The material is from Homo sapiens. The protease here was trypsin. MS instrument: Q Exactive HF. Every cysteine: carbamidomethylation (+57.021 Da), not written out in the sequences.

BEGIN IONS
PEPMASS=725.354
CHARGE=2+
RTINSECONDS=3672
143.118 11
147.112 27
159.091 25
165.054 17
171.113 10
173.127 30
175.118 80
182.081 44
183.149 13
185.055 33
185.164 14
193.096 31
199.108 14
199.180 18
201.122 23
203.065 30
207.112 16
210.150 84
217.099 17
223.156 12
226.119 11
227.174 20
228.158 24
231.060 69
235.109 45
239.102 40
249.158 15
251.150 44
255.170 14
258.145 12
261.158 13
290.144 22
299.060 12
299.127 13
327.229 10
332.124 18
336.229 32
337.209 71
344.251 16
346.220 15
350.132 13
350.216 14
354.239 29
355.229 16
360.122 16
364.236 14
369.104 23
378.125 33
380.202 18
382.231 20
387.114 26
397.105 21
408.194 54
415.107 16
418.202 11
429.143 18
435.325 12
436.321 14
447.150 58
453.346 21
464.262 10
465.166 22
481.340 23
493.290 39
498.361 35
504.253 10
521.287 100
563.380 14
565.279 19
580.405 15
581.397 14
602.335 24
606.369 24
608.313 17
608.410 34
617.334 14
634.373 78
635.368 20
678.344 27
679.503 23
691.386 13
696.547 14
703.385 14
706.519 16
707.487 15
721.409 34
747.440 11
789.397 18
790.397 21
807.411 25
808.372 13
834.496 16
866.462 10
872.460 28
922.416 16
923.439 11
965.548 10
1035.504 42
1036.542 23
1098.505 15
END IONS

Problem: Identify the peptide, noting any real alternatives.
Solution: DDFSLGNVHLIGY
Estimated probability: 99%
Also possible: none

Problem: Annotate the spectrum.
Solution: 182.081 is y1, 239.102 is y2, 602.335 is y5, 872.460 is y8, 231.060 is b2, 378.125 is b3, 465.166 is b4, 1098.505 is b10, 360.122 is b3-H2O, 447.150 is b4-H2O, 203.065 is a2, 350.132 is a3

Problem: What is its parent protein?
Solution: Endothelial lipase (LIPG, Q9Y5X9), residues 156 to 168.

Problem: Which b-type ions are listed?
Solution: b2, b3, b4 and b10.

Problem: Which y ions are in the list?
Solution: y1, y2, y5 and y8.